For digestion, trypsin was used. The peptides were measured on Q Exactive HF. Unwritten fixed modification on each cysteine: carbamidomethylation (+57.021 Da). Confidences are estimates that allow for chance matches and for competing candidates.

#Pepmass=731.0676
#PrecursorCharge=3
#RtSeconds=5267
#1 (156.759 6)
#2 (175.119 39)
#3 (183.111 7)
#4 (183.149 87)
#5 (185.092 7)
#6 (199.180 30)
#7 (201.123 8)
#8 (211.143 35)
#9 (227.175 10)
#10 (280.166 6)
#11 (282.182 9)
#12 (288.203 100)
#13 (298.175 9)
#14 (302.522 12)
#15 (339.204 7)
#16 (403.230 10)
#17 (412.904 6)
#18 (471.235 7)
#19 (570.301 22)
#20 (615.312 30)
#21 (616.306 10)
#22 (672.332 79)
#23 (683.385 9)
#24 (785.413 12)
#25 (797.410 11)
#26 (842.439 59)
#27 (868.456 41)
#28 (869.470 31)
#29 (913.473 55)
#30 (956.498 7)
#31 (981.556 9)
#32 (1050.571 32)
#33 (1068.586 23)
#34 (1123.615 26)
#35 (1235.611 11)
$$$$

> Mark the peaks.
175.12 [y1 +R], 288.20 [y2 +L], 403.23 [y3 +D], 615.31 [y5 +PD], 672.33 [y6 +G], 785.41 [y7 +I], 842.44 [y8 +G], 913.47 [y9 +A], 1123.62 [y11 +PI], 471.24 [b4], 570.30 [b5 +V], 683.39 [b6 +L], 981.56 [b10], 1068.59 [b11 +S], 1050.57 [b11-H2O], 183.11 [int IS-H2O], 183.15 [int PI-CO], 185.09 [int SP], 201.12 [int IS], 211.14 [int PI], 280.17 [int ISP-H2O], 282.18 [int PIA], 298.18 [int ISP], 339.20 [int PIAG]

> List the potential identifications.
{"GLYHVLGGAISPIAGIGPDDLR": 0.99}

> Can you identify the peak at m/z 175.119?
You are looking at y1 at m/z 175.119, which corresponds to the last residue (R), charge 1+.

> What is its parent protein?
Recombination protein RecR (recR, A0A147F2F3, Microbacterium testaceum), residues 101 to 122 (shared; other genes: 1).

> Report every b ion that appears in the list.
b4, b5, b6, b10 and b11.

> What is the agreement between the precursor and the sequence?
theoretical_mz=731.0672; error=+0.6 ppm.